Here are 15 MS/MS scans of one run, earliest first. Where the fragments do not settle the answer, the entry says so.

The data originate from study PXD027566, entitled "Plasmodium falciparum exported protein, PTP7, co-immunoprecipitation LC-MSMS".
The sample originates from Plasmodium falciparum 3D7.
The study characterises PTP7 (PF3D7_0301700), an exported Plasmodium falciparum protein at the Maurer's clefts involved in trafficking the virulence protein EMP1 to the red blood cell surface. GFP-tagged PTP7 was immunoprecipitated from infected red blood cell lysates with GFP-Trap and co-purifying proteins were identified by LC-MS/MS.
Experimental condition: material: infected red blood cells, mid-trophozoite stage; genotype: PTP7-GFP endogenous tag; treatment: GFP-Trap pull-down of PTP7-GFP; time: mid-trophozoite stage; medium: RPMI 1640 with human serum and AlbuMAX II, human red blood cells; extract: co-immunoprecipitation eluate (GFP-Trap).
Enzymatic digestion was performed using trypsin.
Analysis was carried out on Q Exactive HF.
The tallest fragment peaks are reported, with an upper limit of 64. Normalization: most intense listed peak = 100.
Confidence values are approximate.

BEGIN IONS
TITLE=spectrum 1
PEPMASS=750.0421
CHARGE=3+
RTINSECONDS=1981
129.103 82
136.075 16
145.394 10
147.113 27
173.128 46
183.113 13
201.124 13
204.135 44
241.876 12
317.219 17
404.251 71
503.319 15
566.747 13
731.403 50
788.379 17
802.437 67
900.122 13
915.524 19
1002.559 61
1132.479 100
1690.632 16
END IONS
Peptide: KVSENTEDNDISLANNVSLGK with an M+1 precursor 99%
Peak assignments:
y1-H2O 129.10
y1 147.11
int(IS-CO) 173.13
int(IS-H2O) 183.11
int(IS) 201.12
y2 204.14
y3 317.22
y4 404.25
y5 503.32
b10^2 566.75
y7 731.40
b7 788.38
y8 802.44
y9 915.52
y10 1002.56
b10 1132.48

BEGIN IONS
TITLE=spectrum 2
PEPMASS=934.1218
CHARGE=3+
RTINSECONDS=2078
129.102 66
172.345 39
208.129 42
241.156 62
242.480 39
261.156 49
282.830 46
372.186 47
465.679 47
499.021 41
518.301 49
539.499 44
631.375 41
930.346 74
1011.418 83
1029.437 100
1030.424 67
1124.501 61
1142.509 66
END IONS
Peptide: EQYHDQEVLLEAQNNDEILKENK with an M+1 precursor 90%
Peak assignments:
y1-H2O 129.10
y2 261.16
y3-H2O 372.19
b7^2 465.68
y4 518.30
y5 631.38
b7 930.35
b8-H2O 1011.42
b8 1029.44
b9-H2O 1124.50
b9 1142.51

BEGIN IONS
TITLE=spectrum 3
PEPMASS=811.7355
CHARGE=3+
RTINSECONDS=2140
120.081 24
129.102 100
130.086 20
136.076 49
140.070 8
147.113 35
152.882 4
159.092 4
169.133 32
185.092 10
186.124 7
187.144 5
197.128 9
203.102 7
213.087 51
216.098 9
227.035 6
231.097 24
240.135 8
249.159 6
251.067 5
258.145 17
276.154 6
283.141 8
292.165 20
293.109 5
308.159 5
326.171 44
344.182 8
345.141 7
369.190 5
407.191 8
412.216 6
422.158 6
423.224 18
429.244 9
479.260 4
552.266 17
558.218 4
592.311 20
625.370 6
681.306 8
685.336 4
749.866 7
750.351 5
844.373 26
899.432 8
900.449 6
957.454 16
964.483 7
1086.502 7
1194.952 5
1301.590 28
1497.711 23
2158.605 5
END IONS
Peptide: ETIYKDGKPVSQELYEEFEK with an M+1 precursor 99%
Peak assignments:
imm F 120.08
y1-H2O 129.10
y1-NH3 130.09
imm Y 136.08
y1 147.11
int(PV-CO) 169.13
int(GK) 186.12
int(PV) 197.13
a2 203.10
b2-H2O 213.09
int(SQ) 216.10
b2 231.10
y2-H2O 258.15
y2 276.15
int(YK) 292.17
b3-H2O 326.17
b3 344.18
int(SQE) 345.14
int(YKD) 407.19
int(PVSQ) 412.22
int(YEE) 422.16
y3 423.22
int(KDGK) 429.24
y4 552.27
y5 681.31
y6 844.37
y15^2 899.43
y7 957.45
y8 1086.50
y10 1301.59
y12 1497.71

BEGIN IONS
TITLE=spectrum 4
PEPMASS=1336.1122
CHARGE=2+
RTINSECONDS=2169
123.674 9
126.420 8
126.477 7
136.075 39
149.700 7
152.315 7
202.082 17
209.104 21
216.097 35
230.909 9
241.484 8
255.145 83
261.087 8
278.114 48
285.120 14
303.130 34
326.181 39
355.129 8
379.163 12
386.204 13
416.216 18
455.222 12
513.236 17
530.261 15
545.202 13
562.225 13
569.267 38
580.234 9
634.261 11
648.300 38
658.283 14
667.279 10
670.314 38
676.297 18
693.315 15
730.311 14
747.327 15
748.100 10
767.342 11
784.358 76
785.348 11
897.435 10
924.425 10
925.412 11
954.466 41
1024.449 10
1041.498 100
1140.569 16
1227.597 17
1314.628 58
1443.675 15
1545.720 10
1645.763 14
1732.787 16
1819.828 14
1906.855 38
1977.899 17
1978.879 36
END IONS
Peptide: YNTSNLASSSTTESSVSGLNTNEAHV with an M+1 precursor 99%
Peak assignments:
imm Y 136.08
int(SN) 202.08
int(AH) 209.10
int(NT) 216.10
y2 255.15
b2-NH3 261.09
b2 278.11
int(NTS-H2O) 285.12
int(NTS) 303.13
y3 326.18
b3 379.16
int(SNLA) 386.20
int(TSNL) 416.22
y4 455.22
b5-H2O 562.23
y5 569.27
b5 580.23
y6 670.31
b6-NH3 676.30
b6 693.32
b7-NH3 747.33
y7-NH3 767.34
y7 784.36
y8 897.44
y9 954.47
y10 1041.50
y11 1140.57
y12 1227.60
y13 1314.63
y14 1443.68
y16 1645.76
y17 1732.79
y18 1819.83
y19 1906.86
y20 1977.90

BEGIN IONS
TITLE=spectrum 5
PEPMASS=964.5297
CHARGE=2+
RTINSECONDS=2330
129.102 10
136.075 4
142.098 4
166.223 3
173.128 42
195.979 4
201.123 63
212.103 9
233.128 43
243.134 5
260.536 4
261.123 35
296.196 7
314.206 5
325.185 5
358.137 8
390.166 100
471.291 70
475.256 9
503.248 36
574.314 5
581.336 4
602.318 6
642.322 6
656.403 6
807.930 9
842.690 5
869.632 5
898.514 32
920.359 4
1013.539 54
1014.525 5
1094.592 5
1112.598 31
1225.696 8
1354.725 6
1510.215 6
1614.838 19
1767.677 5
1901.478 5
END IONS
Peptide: SLLPYEIVN(deam)NQGKPNIK 98%
Peak assignments:
y1-H2O 129.10
imm Y 136.08
a2 173.13
b2 201.12
int(PN) 212.10
int(PY-CO) 233.13
int(EI) 243.13
int(PY) 261.12
b3-H2O 296.20
b3 314.21
int(PNI) 325.19
int(N(deam)NQ) 358.14
int(PYE) 390.17
y4 471.29
int(LPYE) 503.25
b5 574.31
int(PYEIV) 602.32
y6 656.40
y14^2 807.93
y8 898.51
y9 1013.54
y10 1112.60
y11 1225.70
y12 1354.73
y14 1614.84

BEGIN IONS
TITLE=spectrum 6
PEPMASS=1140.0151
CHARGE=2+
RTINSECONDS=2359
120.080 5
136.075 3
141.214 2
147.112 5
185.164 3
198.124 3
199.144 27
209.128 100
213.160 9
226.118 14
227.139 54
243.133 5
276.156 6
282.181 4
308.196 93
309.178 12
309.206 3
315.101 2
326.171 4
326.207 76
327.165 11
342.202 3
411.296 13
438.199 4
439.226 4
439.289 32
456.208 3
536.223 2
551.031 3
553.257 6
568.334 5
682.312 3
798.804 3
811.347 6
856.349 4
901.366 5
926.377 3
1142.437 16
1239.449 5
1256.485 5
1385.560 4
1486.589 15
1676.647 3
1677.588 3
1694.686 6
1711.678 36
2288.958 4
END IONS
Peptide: (+26)-VTVLEPQTENSEDEENYEK 90%
Peak assignments:
imm Y 136.08
y1 147.11
int(VL-CO) 185.16
int(PQ-CO) 198.12
a2 199.14
b2-H2O 209.13
int(VL) 213.16
int(PQ) 226.12
b2 227.14
int(LE) 243.13
y2 276.16
b3-H2O 308.20
b3 326.21
int(PQT) 327.17
int(VLE) 342.20
a4 411.30
y3 439.23
b4 439.29
int(EPQT) 456.21
y4 553.26
b5 568.33
y5 682.31
y13-H2O^2 798.80
y6 811.35
y14^2 856.35
y7 926.38
y9 1142.44
y10-NH3 1239.45
y10 1256.49
y11 1385.56
y12 1486.59
y14-NH3 1694.69
y14 1711.68

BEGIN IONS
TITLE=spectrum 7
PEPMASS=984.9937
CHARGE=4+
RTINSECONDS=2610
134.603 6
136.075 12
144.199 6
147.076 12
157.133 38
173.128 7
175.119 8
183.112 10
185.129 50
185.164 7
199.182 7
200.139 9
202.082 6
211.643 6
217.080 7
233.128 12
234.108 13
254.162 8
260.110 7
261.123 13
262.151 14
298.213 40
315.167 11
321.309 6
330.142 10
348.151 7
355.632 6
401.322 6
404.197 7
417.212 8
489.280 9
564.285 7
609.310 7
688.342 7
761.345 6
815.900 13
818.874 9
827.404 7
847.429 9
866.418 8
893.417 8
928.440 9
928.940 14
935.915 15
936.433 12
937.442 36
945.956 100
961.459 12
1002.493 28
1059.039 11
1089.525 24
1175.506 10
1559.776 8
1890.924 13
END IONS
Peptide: ALILSYIRN(deam)GNDNNMQLLPYANNNKQNTQENISR with an M+2 precursor 50% / ALILSYIRNGNDN(deam)NMQLLPYANNNKQNTQENISR with an M+2 precursor 10% / ALILSYIRNGNDNN(deam)MQLLPYANNNKQNTQENISR with an M+2 precursor 10% / ALILSYIRNGN(deam)DNNMQLLPYANNNKQNTQENISR with an M+2 precursor 10%
Peak assignments, taking the likeliest candidate:
imm Y 136.08
a2 157.13
y1 175.12
b2 185.13
int(PY-CO) 233.13
int(PY) 261.12
y2 262.15
b3 298.21
int(NIS) 315.17
y4 489.28
y10^2 609.31
y14^2 815.90
y7 847.43
y16-NH3^2 937.44
y16^2 945.96
y8 961.46
y17^2 1002.49
y18^2 1059.04
y9 1089.53
b14 1559.78
y16 1890.92

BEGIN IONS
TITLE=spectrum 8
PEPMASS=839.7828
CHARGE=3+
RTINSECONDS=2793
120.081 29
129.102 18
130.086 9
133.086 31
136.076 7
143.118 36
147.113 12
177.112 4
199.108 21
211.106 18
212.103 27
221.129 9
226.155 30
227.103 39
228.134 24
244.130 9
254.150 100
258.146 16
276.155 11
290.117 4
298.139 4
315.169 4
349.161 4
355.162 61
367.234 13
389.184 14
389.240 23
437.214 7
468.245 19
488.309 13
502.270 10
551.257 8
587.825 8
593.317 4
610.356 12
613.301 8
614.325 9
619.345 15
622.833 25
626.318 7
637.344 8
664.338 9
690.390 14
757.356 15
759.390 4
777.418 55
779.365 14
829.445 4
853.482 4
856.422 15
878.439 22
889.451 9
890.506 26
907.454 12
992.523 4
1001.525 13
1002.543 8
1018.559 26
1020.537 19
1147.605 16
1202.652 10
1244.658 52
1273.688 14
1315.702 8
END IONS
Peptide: (+26)-VQIKDKDTTFAPEQISAMVLEK 85%
Peak assignments:
imm F 120.08
y1-H2O 129.10
y1-NH3 130.09
y1 147.11
int(PE-CO) 199.11
a2 226.16
int(PE) 227.10
int(KD) 244.13
b2 254.15
y2-H2O 258.15
y2 276.16
int(SAM) 290.12
int(APE) 298.14
int(PEQ) 355.16
b3 367.23
int(SAMV) 389.18
y3 389.24
int(PEQI) 468.25
y4 488.31
b10-NH3^2 593.32
b5 610.36
y11-NH3^2 614.33
y5 619.35
y11^2 622.83
int(PEQISA) 626.32
b11^2 637.34
y6 690.39
y7 777.42
b7 853.48
y8 890.51
y9 1018.56
y10 1147.61
b10 1202.65
y11 1244.66
b11 1273.69
y12 1315.70

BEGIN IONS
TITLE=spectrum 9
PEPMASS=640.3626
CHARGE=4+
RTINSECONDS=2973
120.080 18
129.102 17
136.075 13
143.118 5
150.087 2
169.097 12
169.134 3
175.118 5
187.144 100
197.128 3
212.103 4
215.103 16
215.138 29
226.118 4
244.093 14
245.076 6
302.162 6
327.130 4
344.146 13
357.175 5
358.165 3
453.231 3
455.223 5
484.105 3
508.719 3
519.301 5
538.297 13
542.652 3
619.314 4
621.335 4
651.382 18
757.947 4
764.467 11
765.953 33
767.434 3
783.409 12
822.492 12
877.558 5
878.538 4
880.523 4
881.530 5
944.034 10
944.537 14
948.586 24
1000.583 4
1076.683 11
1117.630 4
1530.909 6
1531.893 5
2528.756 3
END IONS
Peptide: TIVDELNELPNDKKALILSYIR with an M+1 precursor 99%
Peak assignments:
imm Y 136.08
y1 175.12
a2 187.14
b2-H2O 197.13
int(PN) 212.10
int(VD) 215.10
b2 215.14
int(NE) 244.09
int(DE) 245.08
int(PND) 327.13
int(VDE) 344.15
int(ELN) 357.18
int(PNDK) 455.22
y4 538.30
y5 651.38
y6 764.47
y13^2 765.95
y14^2 822.49
y7 877.56
y16^2 944.03
y16^2 isotope 944.54
y8 948.59
y17^2 1000.58
y9 1076.68
y13 1530.91

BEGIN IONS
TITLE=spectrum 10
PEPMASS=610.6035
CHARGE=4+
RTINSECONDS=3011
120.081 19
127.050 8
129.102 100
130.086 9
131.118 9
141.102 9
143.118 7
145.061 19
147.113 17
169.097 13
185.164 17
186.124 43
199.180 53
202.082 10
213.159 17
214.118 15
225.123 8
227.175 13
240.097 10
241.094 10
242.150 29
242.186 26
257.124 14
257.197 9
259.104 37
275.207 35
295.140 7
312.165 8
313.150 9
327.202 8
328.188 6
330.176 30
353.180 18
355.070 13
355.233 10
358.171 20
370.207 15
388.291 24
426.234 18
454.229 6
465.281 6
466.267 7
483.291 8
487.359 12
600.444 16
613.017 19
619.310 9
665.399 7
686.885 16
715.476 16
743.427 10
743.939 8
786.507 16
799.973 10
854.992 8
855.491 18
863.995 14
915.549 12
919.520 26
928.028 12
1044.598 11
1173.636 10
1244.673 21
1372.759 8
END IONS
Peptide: GSNVLIQQLLKAEEEADLVIKK with an M+1 precursor 99%
Peak assignments:
b2-H2O 127.05
y1-H2O 129.10
y1-NH3 130.09
b2 145.06
y1 147.11
int(VL-CO) 185.16
int(NV-CO) 186.12
int(LI-CO) 199.18
int(SN) 202.08
int(VL) 213.16
int(NV) 214.12
int(LI) 227.18
b3-H2O 241.09
int(IQ) 242.15
int(LK) 242.19
int(QQ) 257.12
y2-H2O 257.20
b3 259.10
y2 275.21
int(NVL) 327.20
int(DLV) 328.19
a4 330.18
int(LIQ) 355.23
b4 358.17
int(IQQ) 370.21
y3 388.29
b5-NH3 454.23
int(LIQQ) 483.29
y4 487.36
y5 600.44
y12^2 686.89
y6 715.48
y13^2 743.43
y7 786.51
y14^2 799.97
y15-H2O^2 854.99
y15-NH3^2 855.49
y15^2 864.00
y8 915.55
y16-NH3^2 919.52
y16^2 928.03
y9 1044.60
y10 1173.64
y11 1244.67
y12 1372.76

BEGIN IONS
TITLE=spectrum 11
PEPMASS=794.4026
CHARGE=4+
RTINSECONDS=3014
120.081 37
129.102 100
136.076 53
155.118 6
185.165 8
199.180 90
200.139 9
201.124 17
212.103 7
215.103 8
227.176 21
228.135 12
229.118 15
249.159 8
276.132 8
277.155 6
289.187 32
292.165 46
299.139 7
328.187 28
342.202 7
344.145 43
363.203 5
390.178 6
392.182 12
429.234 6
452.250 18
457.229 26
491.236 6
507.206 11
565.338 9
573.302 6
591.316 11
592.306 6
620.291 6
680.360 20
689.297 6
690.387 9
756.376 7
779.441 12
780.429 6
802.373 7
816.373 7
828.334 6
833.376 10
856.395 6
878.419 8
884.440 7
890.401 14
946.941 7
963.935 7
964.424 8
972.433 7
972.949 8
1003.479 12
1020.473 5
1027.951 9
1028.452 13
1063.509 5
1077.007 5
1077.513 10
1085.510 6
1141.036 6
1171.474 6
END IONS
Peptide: IIDDIYYYSHNPHFLNFQIVDIYKAA with an M+2 precursor 90%
Peak assignments:
imm F 120.08
imm Y 136.08
a2 199.18
b2 227.18
y3 289.19
int(IVD) 328.19
b3 342.20
int(IDD) 344.15
int(YKA) 363.20
int(NFQ) 390.18
int(DIY) 392.18
a4 429.23
y4 452.25
b4 457.23
int(DDIY) 507.21
y5 565.34
y6 680.36
b13^2 816.37
b16^2 1003.48
b17^2 1077.01
b17^2 isotope 1077.51
b18^2 1141.04

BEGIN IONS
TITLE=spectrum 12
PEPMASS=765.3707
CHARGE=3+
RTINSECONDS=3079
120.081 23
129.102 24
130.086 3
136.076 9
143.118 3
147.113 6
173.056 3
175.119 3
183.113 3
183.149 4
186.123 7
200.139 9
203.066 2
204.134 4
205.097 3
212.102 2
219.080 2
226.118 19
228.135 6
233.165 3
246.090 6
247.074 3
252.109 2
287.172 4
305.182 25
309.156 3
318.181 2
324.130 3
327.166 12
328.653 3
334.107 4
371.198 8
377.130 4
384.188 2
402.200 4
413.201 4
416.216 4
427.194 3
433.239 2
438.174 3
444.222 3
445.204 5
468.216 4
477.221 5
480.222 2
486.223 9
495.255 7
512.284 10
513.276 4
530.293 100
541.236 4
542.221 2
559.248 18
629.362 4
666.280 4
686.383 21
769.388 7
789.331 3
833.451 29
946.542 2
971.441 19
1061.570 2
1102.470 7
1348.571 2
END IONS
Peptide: DGSGKNPLSDMMNIFGVPQTGK with an M+1 precursor 90% / DGSGKNPLSDMMN(deam)IFGVPQTGK 10%
Deamidation and a 13C precursor both add about 1 Da.
Peak assignments, taking the likeliest candidate:
imm F 120.08
y1-H2O 129.10
y1-NH3 130.09
y1 147.11
b2 173.06
y2-H2O 186.12
int(NI-CO) 200.14
int(SD) 203.07
y2 204.13
int(FG) 205.10
int(NP) 212.10
int(DM-CO) 219.08
int(PQ) 226.12
int(NI) 228.14
int(MN) 246.09
int(DM) 247.07
y3-H2O 287.17
y3 305.18
int(PQT-H2O) 309.16
int(IFG) 318.18
int(PQT) 327.17
b7^2 328.65
int(SDM) 334.11
int(MMN) 377.13
int(PQTG) 384.19
int(PLSD) 413.20
y4-NH3 416.22
b5-H2O 427.19
y4 433.24
b5 445.20
b10-H2O^2 477.22
b10^2 486.22
y5-H2O 512.28
y5 530.29
b6-H2O 541.24
b6-NH3 542.22
b6 559.25
y6 629.36
y7 686.38
b8 769.39
y8 833.45
y9 946.54
b10 971.44

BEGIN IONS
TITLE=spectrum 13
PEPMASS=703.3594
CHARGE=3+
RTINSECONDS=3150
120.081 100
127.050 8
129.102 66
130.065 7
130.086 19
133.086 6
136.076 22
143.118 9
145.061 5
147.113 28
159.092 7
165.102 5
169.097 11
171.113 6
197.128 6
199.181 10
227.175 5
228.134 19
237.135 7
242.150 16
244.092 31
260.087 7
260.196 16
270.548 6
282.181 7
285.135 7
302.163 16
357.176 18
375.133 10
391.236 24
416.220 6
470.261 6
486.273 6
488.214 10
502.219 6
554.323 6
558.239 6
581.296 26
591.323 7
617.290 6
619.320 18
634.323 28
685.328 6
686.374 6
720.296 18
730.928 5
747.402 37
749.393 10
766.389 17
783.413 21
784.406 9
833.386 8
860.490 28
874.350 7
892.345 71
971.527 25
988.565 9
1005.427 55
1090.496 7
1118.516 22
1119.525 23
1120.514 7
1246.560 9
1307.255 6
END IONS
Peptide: GDSMTREDLLQLLNEMLK with an M+2 precursor 99%
Peak assignments:
y1-H2O 129.10
y1-NH3 130.09
a2 145.06
y1 147.11
b3 260.09
y2 260.20
int(LNE) 357.18
int(NEM) 375.13
y3 391.24
int(DLLQ) 470.26
int(LNEM) 488.21
y5-NH3 617.29
y5 634.32
y6 747.40
y7 860.49
b8 892.35
y8-NH3 971.53
b9 1005.43
b10 1118.52
b10 isotope 1119.53
b11 1246.56

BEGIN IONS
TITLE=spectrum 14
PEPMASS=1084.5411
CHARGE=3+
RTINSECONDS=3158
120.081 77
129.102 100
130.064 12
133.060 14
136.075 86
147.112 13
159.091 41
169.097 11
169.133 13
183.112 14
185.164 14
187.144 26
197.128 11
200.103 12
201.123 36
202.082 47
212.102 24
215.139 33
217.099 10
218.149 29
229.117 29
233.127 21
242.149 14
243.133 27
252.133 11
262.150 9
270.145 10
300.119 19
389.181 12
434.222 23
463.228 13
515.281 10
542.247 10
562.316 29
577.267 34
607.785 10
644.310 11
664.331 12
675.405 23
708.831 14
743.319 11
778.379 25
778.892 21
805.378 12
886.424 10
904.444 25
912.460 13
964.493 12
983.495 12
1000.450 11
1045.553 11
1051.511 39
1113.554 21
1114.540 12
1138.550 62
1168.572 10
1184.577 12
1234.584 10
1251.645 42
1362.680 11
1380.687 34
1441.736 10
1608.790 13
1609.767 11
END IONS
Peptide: SNPSDLEKEIAQCLLDIELSSSSDIKTDAK with an M+2 precursor 98%
Peak assignments:
y1-H2O 129.10
y1 147.11
y2-NH3 201.12
b2 202.08
y2 218.15
int(PSD) 300.12
y4 434.22
int(PSDLE) 542.25
y5 562.32
y6 675.41
b7 743.32
y9 964.49
b9 1000.45
y10 1051.51
b10 1113.55
y11 1138.55
b11 1184.58
y12 1251.65
y13-H2O 1362.68
y13 1380.69
y15 1608.79

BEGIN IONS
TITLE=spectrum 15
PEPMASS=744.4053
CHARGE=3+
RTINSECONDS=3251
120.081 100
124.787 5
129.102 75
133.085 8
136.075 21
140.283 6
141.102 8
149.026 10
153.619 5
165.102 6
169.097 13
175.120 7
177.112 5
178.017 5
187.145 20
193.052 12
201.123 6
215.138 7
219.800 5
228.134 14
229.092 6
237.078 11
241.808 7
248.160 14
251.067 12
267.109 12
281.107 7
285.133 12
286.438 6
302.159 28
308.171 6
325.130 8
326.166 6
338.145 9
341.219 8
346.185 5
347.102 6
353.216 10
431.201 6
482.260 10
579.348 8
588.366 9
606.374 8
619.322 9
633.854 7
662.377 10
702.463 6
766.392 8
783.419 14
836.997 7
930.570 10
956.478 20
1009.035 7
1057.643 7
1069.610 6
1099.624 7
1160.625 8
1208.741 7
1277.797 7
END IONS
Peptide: KVEEELNNICQDILNLLTK with an M+2 precursor 75%
Peak assignments:
y1-H2O 129.10
y2 248.16
y5 588.37
b8 956.48
y9 1057.64
y10 1160.63